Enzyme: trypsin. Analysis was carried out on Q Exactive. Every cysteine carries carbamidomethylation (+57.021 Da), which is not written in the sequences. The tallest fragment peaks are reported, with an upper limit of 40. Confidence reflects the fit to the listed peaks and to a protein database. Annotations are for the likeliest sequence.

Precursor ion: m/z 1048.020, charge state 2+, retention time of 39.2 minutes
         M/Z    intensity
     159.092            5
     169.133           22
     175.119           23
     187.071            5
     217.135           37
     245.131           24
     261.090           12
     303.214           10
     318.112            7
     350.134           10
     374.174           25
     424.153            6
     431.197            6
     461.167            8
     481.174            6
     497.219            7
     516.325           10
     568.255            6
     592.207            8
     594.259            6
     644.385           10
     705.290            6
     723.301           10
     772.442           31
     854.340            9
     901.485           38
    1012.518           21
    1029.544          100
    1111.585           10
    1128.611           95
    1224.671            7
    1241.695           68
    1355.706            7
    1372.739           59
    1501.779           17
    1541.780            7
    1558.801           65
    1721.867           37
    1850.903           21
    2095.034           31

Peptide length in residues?
Its length is 17 residues.

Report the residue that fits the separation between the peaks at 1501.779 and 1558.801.
Gap 57.022: glycine (G), residue mass 57.021.

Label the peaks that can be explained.
175.12: y(1) +R | 303.21: y(2) +K | 516.33: y(4) +NV | 644.39: y(5) +Q | 772.44: y(6) +Q | 901.49: y(7) +E | 1029.54: y(8) +Q | 1128.61: y(9) +V | 1241.70: y(10) +L | 1372.74: y(11) +M | 1501.78: y(12) +E | 1558.80: y(13) +G | 1721.87: y(14) +Y | 1850.90: y(15) +E | 245.13: b(2) +LM | 374.17: b(3) +E | 594.26: b(5) +YG | 723.30: b(6) +E | 854.34: b(7) +M | 1012.52: y(8)-NH3 | 1111.59: y(9)-NH3 | 1224.67: y(10)-NH3 | 1355.71: y(11)-NH3 | 1541.78: y(13)-NH3 | 705.29: b(6)-H2O | 217.14: a(2) | 2095.03: p | 187.07: internal GE | 261.09: internal ME | 318.11: internal GEM | 350.13: internal EYG | 424.15: internal MEY | 431.20: internal GEML | 481.17: internal MEYG

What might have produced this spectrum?
- LMEYGEMLVQEQQNVKR (0.99)

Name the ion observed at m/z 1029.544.
m/z 1029.544 = y(8); the last 8 residues (QEQQNVKR), charge 1+.

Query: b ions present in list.
b2, b3, b5, b6 and b7.

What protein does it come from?
Ribulose bisphosphate carboxylase/oxygenase activase, chloroplastic (LOC112286590, A9TBP0, Physcomitrium patens), residues 393 to 409.

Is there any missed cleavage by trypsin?
The count is 1, after K16.